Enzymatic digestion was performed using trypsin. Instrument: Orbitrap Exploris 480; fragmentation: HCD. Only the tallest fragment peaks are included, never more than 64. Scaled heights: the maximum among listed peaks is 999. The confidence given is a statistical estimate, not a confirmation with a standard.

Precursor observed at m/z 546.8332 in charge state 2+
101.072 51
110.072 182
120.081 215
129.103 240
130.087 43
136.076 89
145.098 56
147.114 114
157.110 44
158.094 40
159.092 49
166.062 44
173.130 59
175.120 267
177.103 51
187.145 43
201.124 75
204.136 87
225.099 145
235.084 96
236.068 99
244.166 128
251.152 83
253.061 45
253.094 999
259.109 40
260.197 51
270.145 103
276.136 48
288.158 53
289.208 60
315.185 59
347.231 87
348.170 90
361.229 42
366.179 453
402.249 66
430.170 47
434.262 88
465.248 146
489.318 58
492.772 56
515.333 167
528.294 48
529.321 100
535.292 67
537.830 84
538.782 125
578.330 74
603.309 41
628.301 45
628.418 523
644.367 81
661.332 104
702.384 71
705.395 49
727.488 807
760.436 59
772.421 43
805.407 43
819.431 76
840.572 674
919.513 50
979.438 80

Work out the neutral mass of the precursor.
1091.652 Da, i.e. (m/z − 1.00728) × 2.

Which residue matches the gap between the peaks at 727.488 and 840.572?
Measured gap 113.084 versus residue mass 113.084: a match to leucine or isoleucine (L/I).

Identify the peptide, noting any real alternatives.
DHLVLLLNR (99%)

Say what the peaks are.
110.072: imm(H), 157.110: y1-18, 158.094: y1-17, 175.120: y1, 225.099: a2, 235.084: b2-18, 251.152: internal HL, 253.094: b2, 348.170: b3-18, 366.179: b3, 402.249: y3, 465.248: b4, 489.318: y8^2+, 515.333: y4, 537.830: precursor-18^2+, 578.330: b5, 628.418: y5, 727.488: y6, 840.572: y7

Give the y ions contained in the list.
y1, y3, y4, y5, y6, y7 and y8.

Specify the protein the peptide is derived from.
Bacterial extracellular solute-binding protein, family 5, conserved site (DEACI_0594, A0A8S0W1U8), residues 93 to 101.

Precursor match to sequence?
Theoretical m/z 546.8298; mass error +6.1 ppm.

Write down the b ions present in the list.
b2, b3, b4 and b5.